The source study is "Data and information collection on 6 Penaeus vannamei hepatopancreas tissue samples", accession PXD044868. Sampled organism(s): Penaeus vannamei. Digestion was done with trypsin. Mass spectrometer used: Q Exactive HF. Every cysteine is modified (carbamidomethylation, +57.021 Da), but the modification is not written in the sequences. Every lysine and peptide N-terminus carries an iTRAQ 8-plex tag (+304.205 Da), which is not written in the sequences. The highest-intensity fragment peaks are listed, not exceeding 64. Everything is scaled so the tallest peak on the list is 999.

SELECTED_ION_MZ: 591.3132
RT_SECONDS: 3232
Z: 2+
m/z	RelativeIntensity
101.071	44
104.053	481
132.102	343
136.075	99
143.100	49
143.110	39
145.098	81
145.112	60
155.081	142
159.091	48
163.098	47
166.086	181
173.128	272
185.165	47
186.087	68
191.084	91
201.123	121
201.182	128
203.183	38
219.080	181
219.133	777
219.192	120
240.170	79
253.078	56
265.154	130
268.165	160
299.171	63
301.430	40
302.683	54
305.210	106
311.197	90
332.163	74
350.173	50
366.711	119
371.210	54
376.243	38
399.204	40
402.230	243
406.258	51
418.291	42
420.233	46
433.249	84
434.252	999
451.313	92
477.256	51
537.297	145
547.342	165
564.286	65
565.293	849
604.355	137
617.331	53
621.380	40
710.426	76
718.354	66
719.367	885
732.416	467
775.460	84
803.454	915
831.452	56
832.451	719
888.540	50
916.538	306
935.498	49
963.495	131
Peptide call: EMPGLMSL
P(correct): 99%
Alternatives: n/a
Modified residues: only the fixed ones
Molecular formula: C44[13C]7H88N11[15N]O15S2
Share of listed intensity explained: 56%
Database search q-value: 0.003
Observed mass: 1180.612 Da
Specificity: one end was not made by the enzyme
Order not fixed by the main ion series: P3-G4
Fragment ions: 132.102 [y1] | 219.133 [y2] | 350.173 [y3] | 617.331 [y6] | 434.252 [b1] | 565.293 [b2] | 719.367 [b4] | 832.451 [b5] | 963.495 [b6] | 201.123 [y2-18] | 332.163 [y3-18] | 406.258 [a1] | 537.297 [a2] | 935.498 [a6] | 155.081 [internal PG] | 191.084 [internal MS-28] | 219.080 [internal MS] | 268.165 [internal PGL] | 399.204 [internal MPGL] | 104.053 [Imm-M] | 305.210 [intact tag]